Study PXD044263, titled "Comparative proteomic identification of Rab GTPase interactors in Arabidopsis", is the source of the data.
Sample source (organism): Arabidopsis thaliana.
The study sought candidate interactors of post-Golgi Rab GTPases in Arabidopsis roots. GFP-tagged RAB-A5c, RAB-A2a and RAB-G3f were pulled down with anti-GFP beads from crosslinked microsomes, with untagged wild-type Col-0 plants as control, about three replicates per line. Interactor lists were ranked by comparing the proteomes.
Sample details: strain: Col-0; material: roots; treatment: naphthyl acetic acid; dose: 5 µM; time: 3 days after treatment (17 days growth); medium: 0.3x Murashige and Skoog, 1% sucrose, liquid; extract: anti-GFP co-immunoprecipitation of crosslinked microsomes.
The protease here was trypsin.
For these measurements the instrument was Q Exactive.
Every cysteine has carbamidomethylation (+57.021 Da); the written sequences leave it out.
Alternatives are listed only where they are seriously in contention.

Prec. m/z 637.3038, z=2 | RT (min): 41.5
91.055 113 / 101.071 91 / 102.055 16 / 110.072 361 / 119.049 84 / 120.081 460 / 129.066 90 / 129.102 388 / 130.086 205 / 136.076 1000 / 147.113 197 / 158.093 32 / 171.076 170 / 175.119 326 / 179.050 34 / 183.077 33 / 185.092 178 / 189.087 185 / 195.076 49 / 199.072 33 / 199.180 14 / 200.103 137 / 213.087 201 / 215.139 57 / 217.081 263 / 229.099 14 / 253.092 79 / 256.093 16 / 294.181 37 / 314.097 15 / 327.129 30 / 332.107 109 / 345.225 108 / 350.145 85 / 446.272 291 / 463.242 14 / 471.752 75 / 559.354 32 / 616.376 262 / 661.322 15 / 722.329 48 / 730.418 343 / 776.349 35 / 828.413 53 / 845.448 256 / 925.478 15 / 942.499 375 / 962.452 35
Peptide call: TDDPDNGITGLR 0.99
Modifications: none
Precursor error: -1.2 ppm
Intensity explained: 40%
Bonds covered: 9 of 11
Observed mass: 1272.593 Da
Residues the ladder does not order: T1-D2, G10-L11
Peak labels: 158.093: y1-NH3, 175.119: y1, 189.087: a2, 199.072: b2-H2O, 217.081: b2, 314.097: b3-H2O, 327.129: internal-PDN, 332.107: b3, 345.225: y3, 446.272: y4, 463.242: y9-NH3++, 471.752: y9++, 559.354: y5, 616.376: y6, 730.418: y7, 828.413: y8-NH3, 845.448: y8, 925.478: y9-NH3, 942.499: y9